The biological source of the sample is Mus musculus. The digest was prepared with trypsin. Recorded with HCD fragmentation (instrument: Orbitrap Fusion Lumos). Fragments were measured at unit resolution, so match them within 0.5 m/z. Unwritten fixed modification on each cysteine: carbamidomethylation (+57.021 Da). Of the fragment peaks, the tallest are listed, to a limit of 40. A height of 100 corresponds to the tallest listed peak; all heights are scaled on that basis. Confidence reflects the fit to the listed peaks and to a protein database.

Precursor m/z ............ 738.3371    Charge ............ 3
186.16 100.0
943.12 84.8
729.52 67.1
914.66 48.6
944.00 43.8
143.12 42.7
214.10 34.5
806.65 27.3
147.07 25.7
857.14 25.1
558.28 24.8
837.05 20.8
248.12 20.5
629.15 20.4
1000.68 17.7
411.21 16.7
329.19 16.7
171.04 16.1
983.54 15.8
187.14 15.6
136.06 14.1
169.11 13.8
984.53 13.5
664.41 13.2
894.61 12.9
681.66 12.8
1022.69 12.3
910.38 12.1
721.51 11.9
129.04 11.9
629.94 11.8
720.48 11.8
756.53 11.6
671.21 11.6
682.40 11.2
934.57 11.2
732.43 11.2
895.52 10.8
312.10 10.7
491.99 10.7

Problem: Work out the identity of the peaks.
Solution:
y1-H2O 129.04
Y immonium 136.06
y1 147.07
a2 186.16
b2 214.10
y2 248.12
b3-NH3 312.10
b3 329.19
y3 411.21
y4 558.28
y15³⁺ 629.15
y11²⁺ 721.51
p-H2O³⁺ 732.43
y13²⁺ 837.05
y14²⁺ 894.61
y15²⁺ 943.12
b16²⁺ 983.54
y16²⁺ 1000.68

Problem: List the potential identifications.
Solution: NVDPDCAQHYQDVLFYTK
Assignment confidence: firm, 99%

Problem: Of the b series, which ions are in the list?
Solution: b2, b3 and b16.